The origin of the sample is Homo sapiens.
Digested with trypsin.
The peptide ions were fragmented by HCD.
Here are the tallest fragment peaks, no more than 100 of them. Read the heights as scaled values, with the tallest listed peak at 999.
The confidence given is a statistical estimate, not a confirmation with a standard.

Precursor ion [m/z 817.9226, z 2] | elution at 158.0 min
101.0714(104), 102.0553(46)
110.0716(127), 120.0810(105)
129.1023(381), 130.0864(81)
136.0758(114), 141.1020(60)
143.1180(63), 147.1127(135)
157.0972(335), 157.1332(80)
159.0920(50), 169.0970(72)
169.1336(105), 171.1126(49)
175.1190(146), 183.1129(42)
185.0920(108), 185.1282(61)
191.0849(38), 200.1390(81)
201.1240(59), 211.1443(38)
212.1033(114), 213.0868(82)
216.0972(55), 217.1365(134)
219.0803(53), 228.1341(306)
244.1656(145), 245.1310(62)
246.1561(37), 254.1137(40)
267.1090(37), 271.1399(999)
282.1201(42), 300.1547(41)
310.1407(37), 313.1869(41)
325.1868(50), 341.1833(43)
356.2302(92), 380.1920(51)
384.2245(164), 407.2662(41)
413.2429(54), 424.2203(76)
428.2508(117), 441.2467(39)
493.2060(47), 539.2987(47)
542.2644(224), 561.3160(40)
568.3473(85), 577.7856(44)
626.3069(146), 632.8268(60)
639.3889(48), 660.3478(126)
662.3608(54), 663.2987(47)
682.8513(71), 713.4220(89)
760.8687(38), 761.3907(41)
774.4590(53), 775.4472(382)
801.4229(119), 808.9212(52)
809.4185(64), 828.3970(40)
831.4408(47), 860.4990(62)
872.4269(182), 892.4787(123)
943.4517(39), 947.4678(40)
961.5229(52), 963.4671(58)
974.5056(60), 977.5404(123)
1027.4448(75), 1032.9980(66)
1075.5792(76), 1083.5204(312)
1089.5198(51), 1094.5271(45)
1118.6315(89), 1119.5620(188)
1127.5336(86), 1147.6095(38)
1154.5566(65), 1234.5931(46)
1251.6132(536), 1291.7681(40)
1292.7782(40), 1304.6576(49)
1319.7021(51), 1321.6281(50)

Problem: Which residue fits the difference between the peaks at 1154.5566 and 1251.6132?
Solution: The observed gap, 97.0566, agrees with the residue mass of proline (P), 97.0528.

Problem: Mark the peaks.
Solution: y1 147.11, y4 424.22, y6 660.35, y8 872.43, y10 1083.52, y10++ 542.26, y11 1154.56, y11++ 577.79, y12 1251.61, y12++ 626.31, y13++ 682.85, b1 157.10, b2 271.14, b3 384.22, y1-NH3 130.09, y12-NH3 1234.59, b2-NH3 254.11, a1 129.10, a3 356.23, int. PA-CO 141.10, int. PA 169.10, int. PD-CO 185.09, int. NL-CO 200.14, int. LP 211.14, int. PN 212.10, int. PD 213.09, int. NL 228.13, int. NLP 325.19, int. PAPN 380.19, immonium H 110.07, immonium Y 136.08

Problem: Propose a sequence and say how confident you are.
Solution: [+43.0058]-INLPAPNPDHVGGYK [99%]

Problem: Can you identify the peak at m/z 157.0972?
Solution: At m/z 157.0972 the ion is b1, which denotes the first residue (I), charge 1+.

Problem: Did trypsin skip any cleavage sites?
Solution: No.

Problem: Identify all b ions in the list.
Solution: b1, b2 and b3.